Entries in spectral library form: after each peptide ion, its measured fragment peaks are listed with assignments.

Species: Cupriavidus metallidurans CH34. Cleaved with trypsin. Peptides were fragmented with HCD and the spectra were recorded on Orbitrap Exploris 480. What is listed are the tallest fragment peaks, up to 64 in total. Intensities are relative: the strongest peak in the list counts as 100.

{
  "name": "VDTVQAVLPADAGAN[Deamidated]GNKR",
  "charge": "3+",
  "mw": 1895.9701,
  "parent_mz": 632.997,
  "peaks": [[158.093, 2, "y1-NH3+"], [169.097, 3], [171.113, 3], [173.128, 4], [175.119, 12, "y1+"], [176.107, 2], [177.102, 2], [187.109, 1, "a2+"], [197.129, 4], [199.108, 2], [200.103, 3], [201.123, 3], [215.101, 4, "b2+"], [215.138, 5], [216.135, 2], [221.100, 2], [221.128, 69], [227.102, 2], [229.122, 2], [246.156, 11], [249.123, 54], [254.151, 1], [277.118, 6], [284.125, 4], [298.139, 7, "b3-H2O+"], [299.173, 5], [316.151, 4, "b3+"], [342.134, 2], [350.171, 2], [360.154, 3], [369.216, 2], [378.165, 41], [387.173, 9], [397.207, 2, "b4-H2O+"], [432.219, 18], [463.254, 1], [474.283, 6, "y4+"], [491.255, 2], [517.289, 3], [527.255, 1, "y11-H2O++"], [528.193, 2], [536.261, 11, "y11++"], [547.247, 8], [589.307, 4, "y5+"], [590.299, 2], [592.806, 3, "y12++"], [600.323, 2], [676.283, 4], [717.362, 4, "y7+"], [755.334, 2], [756.315, 3], [773.341, 100], [788.404, 3, "y8+"], [847.424, 2], [886.427, 14], [903.429, 3, "y9+"], [974.467, 2, "y10+"], [997.457, 3], [1015.466, 20], [1021.500, 2], [1035.508, 2], [1071.519, 15, "y11+"], [1150.536, 2], [1184.597, 3, "y12+"]]
}
Chance of being right: 98%

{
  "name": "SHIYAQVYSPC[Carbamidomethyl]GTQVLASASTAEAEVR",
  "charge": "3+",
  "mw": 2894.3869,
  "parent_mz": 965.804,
  "peaks": [[200.138, 7], [225.099, 33, "b2+"], [258.090, 20, "internal PC[Carbamidomethyl]"], [274.187, 23, "y2+"], [281.129, 8], [287.136, 8, "internal GTQ"], [291.163, 7], [315.112, 9, "internal PC[Carbamidomethyl]G"], [338.182, 40, "b3+"], [386.202, 6, "y3-NH3+"], [398.147, 16], [416.159, 8, "internal PC[Carbamidomethyl]GT"], [474.268, 23, "y4+"], [501.245, 23, "b4+"], [526.206, 9], [544.220, 26, "internal PC[Carbamidomethyl]GTQ"], [563.258, 8], [572.284, 26, "b5+"], [603.309, 10, "y5+"], [643.284, 16, "internal PC[Carbamidomethyl]GTQV"], [668.357, 8], [674.346, 16, "y6+"], [700.341, 43, "b6+"], [732.841, 13, "b13++"], [771.415, 8, "a7+"], [775.397, 37, "y7+"], [799.407, 55, "b7+"], [846.393, 8, "b15++"], [862.424, 62, "y8+"], [933.463, 53, "y9+"], [962.481, 42, "b8+"], [963.465, 11], [1020.495, 100, "y10+"], [1031.497, 22, "b9-H2O+"], [1049.493, 45, "b9+"], [1091.535, 90, "y11+"], [1204.613, 82, "y12+"], [1303.676, 30, "y13+"], [1562.515, 8], [1589.844, 11]]
}
Chance of being right: 99%

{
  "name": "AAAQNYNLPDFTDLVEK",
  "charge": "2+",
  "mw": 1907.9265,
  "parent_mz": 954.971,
  "peaks": [[159.092, 46], [169.097, 15], [175.119, 25], [183.150, 12], [185.165, 14], [200.103, 27], [212.103, 12], [213.087, 12], [214.119, 17, "b3+"], [230.113, 10], [231.144, 12], [243.108, 10], [258.145, 14, "y2-H2O+"], [270.109, 14], [271.140, 11, "internal AAQ"], [276.159, 11, "y2+"], [278.114, 17], [302.113, 13], [314.148, 12, "internal AQN"], [327.129, 10], [331.210, 12], [353.141, 11], [359.133, 22], [414.271, 9], [439.194, 15, "b5-NH3+"], [456.223, 10, "b5+"], [488.309, 16, "y4+"], [574.287, 20], [576.223, 29], [616.275, 10], [661.316, 10], [671.293, 12], [673.363, 18], [689.315, 30, "internal PDFTDL"], [704.371, 10, "y6+"], [787.403, 16], [788.388, 16], [799.465, 16], [804.407, 35], [851.450, 15, "y7+"], [888.462, 17], [917.427, 11], [919.436, 29, "y16++"], [932.425, 13], [1000.508, 23], [1045.536, 10, "y9-H2O+"], [1048.469, 47], [1063.531, 100, "y9+"], [1099.586, 23], [1161.550, 35], [1162.527, 10], [1176.616, 25, "y10+"], [1177.591, 14], [1185.658, 17], [1212.671, 30], [1230.583, 10], [1248.585, 72], [1290.667, 23, "y11+"], [1379.632, 38], [1453.738, 12, "y12+"], [1480.672, 31], [1551.701, 12], [1608.735, 17], [1681.882, 11]]
}
Chance of being right: 99%